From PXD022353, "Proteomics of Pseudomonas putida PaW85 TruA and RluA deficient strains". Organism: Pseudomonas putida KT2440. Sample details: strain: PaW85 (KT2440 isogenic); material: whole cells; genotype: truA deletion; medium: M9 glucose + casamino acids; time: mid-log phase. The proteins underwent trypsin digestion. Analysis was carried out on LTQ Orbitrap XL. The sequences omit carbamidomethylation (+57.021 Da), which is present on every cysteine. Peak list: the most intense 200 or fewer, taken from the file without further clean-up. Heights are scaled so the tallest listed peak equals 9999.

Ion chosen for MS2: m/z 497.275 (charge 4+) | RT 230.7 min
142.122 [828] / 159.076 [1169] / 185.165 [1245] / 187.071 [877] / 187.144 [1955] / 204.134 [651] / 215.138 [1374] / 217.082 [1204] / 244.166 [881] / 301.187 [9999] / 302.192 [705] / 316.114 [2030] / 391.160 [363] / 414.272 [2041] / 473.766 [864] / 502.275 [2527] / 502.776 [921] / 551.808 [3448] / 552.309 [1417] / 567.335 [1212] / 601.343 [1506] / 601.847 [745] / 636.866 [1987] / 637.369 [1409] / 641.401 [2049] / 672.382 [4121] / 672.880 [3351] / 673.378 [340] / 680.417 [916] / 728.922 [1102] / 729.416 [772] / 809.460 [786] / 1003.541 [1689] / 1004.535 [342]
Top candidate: LTDAEIAAVVGHEIAHALR
Reliability: 99%
PTMs: none
Theoretical neutral mass: 1985.0694 Da
Matched intensity: 65%
Bonds covered: 11 of 18
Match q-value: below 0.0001
Measured neutral mass: 1985.071 Da
Order not fixed by the main ion series: L1-T2, D3-E5, A15-R19
Fragment ions: 159.08 -> int(DA-CO); 187.07 -> int(DA); 187.14 -> a2; 215.14 -> b2; 217.08 -> int(TD); 316.11 -> int(DAE); 473.77 -> y8++; 502.28 -> y9++; 502.78 -> y9++ 13C; 551.81 -> y10++; 552.31 -> y10++ 13C; 567.34 -> y5; 601.34 -> y11++; 601.85 -> y11++ 13C; 636.87 -> y12++; 637.37 -> y12++ 13C; 672.38 -> y13++; 672.88 -> y13++ 13C; 673.38 -> y13++ 13C2; 680.42 -> y6; 728.92 -> y14++; 809.46 -> y7; 1003.54 -> y9